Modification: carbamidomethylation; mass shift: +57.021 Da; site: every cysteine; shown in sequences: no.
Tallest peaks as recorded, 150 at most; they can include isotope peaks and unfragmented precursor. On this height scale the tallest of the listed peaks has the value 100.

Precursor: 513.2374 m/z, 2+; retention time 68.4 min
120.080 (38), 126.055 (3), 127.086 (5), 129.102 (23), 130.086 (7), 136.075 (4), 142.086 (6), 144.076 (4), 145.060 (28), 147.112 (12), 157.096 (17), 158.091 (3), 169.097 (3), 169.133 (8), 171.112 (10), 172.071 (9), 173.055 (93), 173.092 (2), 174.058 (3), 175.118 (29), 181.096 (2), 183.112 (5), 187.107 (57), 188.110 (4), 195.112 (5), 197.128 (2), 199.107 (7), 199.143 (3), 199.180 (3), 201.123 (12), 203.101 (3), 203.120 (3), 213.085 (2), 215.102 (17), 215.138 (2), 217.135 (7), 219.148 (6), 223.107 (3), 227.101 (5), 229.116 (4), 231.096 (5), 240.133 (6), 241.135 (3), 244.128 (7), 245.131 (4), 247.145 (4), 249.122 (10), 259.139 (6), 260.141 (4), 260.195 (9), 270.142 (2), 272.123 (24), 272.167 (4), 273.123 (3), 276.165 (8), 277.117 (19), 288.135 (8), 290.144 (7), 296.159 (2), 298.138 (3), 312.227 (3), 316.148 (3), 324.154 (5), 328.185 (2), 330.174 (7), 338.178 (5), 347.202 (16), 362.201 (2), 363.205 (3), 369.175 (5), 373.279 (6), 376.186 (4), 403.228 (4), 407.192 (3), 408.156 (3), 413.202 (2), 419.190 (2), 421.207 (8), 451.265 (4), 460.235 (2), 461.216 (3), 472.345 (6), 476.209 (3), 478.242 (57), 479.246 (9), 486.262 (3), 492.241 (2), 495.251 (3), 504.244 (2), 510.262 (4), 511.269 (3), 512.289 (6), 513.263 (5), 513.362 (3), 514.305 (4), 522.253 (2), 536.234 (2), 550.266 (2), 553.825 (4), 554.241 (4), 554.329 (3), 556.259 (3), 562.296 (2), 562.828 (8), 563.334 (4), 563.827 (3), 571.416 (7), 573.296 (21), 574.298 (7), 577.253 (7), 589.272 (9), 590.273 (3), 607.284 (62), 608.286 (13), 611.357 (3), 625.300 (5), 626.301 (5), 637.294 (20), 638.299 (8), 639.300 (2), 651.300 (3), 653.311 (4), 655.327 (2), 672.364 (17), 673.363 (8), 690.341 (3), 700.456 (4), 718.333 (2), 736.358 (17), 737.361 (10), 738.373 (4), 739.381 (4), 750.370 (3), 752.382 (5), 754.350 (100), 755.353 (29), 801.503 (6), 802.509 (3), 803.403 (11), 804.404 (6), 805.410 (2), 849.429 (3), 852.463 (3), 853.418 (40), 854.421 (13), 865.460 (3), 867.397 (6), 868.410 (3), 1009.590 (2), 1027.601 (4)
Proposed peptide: [Carbamyl]-EVFEMATR 0.99
Mods: carbamylation on the N-terminus
Theoretical neutral mass: 1024.4648 Da
Bond coverage: 7 of 7
Fragment assignments:
ion	m/z
imm. F	120.080
a1	145.060
y1-NH3	158.091
b1	173.055
AT internal	173.092
b1 isotope	174.058
y1	175.118
VF-CO internal	219.148
a2	244.128
VF internal	247.145
FE-CO internal	249.122
y2-NH3	259.139
b2	272.123
y2	276.165
FE internal	277.117
y3-NH3	330.174
y3	347.202
VFE internal	376.186
FEM internal	408.156
b3	419.190
y4-H2O	460.235
y4-NH3	461.216
y4	478.242
y4 isotope	479.246
y5-H2O	589.272
y5-H2O isotope	590.273
y5	607.284
y5 isotope	608.286
y6	754.350
y6 isotope	755.353
y7	853.418
y7 isotope	854.421

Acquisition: Sampled organism(s): Homo sapiens. Peptides were produced with trypsin as the protease. The data were collected using HCD fragmentation.